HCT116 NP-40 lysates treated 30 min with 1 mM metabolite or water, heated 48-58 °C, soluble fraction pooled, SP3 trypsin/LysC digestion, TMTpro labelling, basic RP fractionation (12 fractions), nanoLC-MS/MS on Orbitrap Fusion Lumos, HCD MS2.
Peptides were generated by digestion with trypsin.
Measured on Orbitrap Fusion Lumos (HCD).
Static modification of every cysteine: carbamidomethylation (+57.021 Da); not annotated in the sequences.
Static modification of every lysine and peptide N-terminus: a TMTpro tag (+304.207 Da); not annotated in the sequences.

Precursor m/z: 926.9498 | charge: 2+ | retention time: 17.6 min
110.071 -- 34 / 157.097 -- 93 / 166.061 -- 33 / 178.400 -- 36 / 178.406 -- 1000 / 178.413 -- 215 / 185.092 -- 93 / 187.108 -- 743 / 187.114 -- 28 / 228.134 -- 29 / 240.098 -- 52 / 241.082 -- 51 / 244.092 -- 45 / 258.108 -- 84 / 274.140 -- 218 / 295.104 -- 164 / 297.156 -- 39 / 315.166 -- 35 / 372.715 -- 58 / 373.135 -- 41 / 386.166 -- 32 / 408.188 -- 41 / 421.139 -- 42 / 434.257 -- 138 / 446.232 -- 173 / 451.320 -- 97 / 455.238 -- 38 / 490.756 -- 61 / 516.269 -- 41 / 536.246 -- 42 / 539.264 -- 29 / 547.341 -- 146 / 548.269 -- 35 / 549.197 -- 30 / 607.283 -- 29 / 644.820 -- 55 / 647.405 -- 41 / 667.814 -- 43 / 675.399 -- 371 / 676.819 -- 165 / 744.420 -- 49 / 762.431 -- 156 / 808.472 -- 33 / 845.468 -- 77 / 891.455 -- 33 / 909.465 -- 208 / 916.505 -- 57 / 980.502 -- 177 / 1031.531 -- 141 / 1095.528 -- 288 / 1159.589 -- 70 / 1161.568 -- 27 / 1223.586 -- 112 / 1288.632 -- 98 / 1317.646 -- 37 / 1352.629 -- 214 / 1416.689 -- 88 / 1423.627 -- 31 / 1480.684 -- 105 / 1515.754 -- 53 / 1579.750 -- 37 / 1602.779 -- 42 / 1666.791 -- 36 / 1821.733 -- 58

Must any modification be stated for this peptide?
Yes, report oxidation on M5.

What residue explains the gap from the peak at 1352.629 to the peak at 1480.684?
The match is glutamine (Q): gap 128.055, residue mass 128.059.

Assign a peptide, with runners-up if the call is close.
ELQSM[Oxidation]ADQEQVSPA (99%)

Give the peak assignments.
y2: 187.108
b3: 675.399
b7: 1095.528
y3: 274.140
b9: 1352.629
b5: 909.465
b6: 980.502
b4: 762.431
b2: 547.341
b7-64: 1031.531
b1: 434.257
b8: 1223.586
b10: 1480.684
b9-64: 1288.632
SP internal: 185.092
SP-28 internal: 157.097
b10-64: 1416.689
QE internal: 258.108
b5-64: 845.468
b8-64: 1159.589
b6-64: 916.505
b11-64: 1515.754
QE-18 internal: 240.098
b4-18: 744.420
DQ internal: 244.092
SM[Oxidation]AD internal: 421.139
a3: 647.405
DQE internal: 373.135
QVS-18 internal: 297.156
b11: 1579.750
b12: 1666.791
QVS internal: 315.166
b5-18: 891.455
QEQ internal: 386.166
QV internal: 228.134